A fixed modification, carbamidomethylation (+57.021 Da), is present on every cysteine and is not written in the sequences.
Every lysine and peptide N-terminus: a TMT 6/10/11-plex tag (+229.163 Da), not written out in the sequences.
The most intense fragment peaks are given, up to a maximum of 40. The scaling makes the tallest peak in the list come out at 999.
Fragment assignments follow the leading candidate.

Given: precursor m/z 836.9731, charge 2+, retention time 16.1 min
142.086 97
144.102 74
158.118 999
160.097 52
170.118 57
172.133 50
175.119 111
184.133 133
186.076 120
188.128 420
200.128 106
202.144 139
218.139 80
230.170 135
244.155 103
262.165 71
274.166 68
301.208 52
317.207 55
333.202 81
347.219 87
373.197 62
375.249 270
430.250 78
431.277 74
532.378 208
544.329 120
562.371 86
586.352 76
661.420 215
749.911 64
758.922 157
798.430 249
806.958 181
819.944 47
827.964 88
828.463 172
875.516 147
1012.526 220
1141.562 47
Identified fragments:
mz,ion
175.119,y1
532.378,y2
661.420,y3
875.516,y5
301.208,b1
430.250,b2
586.352,b3
798.430,b5
1012.526,b7
1141.562,b8
749.911,b9++
827.964,parent-H2O++
828.463,parent-NH3++
230.170,whole tag
Ranking:
1) AERPDVDEKR: 0.99
Modifications: only the fixed ones | Theoretical neutral mass: 1671.9310 Da | Mass error: +0.4 ppm | Matched intensity: 33% | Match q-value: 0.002 | Source protein: Cytoplasmic dynein 1 heavy chain 1 (Dync1h1, Q9JHU4) | Protein positions: 3717-3726 | Taxon: Mus musculus

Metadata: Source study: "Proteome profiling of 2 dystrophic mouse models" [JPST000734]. Taxonomy: Mus musculus. Recorded for this sample: strain: C57BL/6 background; material: tibialis anterior muscle; health: mixed: healthy and Duchenne muscular dystrophy models; time: 16 weeks of age; multiplexed genotypes: wild type, mdx, mdx52 (3 mice each); fraction: IEF fraction 66. Enzyme used for proteolysis: trypsin. Run on Q Exactive, fragmented with HCD.